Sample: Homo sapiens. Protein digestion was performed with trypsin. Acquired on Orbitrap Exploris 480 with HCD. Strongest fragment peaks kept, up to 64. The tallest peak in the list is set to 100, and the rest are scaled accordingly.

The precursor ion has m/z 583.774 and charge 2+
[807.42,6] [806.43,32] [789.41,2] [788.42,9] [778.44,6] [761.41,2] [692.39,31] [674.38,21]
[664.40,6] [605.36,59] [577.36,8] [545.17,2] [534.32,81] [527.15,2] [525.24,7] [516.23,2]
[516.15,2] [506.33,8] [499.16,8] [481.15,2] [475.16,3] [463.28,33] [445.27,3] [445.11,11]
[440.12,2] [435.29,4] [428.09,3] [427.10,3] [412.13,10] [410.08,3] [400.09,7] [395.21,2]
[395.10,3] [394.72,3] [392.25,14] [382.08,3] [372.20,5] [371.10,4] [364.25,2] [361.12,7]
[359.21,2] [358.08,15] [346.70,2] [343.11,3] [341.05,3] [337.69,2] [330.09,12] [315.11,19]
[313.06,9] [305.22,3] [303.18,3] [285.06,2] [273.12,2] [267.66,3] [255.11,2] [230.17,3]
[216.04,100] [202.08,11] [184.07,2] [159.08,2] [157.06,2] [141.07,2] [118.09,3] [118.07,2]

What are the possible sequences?
(tmtpro)-SAAASNY(ph)V
Estimated probability: 99%

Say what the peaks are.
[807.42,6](n/a) [806.43,32](b6+) [789.41,2](b6-NH3+) [788.42,9](b6-H2O+) [778.44,6](a6+) [761.41,2](n/a) [692.39,31](b5+) [674.38,21](b5-H2O+)
[664.40,6](a5+) [605.36,59](b4+) [577.36,8](a4+) [545.17,2](y4-NH3+) [534.32,81](b3+) [527.15,2](n/a) [525.24,7](n/a) [516.23,2](n/a)
[516.15,2](internal-ASNY(ph)) [506.33,8](a3+) [499.16,8](n/a) [481.15,2](n/a) [475.16,3](y3+) [463.28,33](b2+) [445.27,3](b2-H2O+) [445.11,11](internal-SNY(ph))
[440.12,2](n/a) [435.29,4](a2+) [428.09,3](n/a) [427.10,3](internal-SNY(ph)-H2O) [412.13,10](n/a) [410.08,3](n/a) [400.09,7](n/a) [395.21,2](n/a)
[395.10,3](n/a) [394.72,3](n/a) [392.25,14](b1+) [382.08,3](n/a) [372.20,5](n/a) [371.10,4](n/a) [364.25,2](a1+) [361.12,7](y2+)
[359.21,2](n/a) [358.08,15](internal-NY(ph)) [346.70,2](n/a) [343.11,3](y2-H2O+) [341.05,3](n/a) [337.69,2](n/a) [330.09,12](internal-NY(ph)-CO) [315.11,19](n/a)
[313.06,9](n/a) [305.22,3](whole tag) [303.18,3](n/a) [285.06,2](n/a) [273.12,2](internal-ASN) [267.66,3](n/a) [255.11,2](internal-ASN-H2O) [230.17,3](n/a)
[216.04,100](Y(ph) immonium) [202.08,11](internal-SN) [184.07,2](internal-SN-H2O) [159.08,2](internal-AS) [157.06,2](n/a) [141.07,2](internal-AS-H2O) [118.09,3](y1+) [118.07,2](n/a)

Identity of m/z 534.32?
m/z 534.32 is labelled b3+, which refers to the first 3 residues (SAA), charge 1+.

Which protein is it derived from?
Claudin-4 (CLDN4, O14493), residues 202 to 209.

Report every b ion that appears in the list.
b1, b2, b3, b4, b5 and b6.

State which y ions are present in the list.
y1, y2 and y3.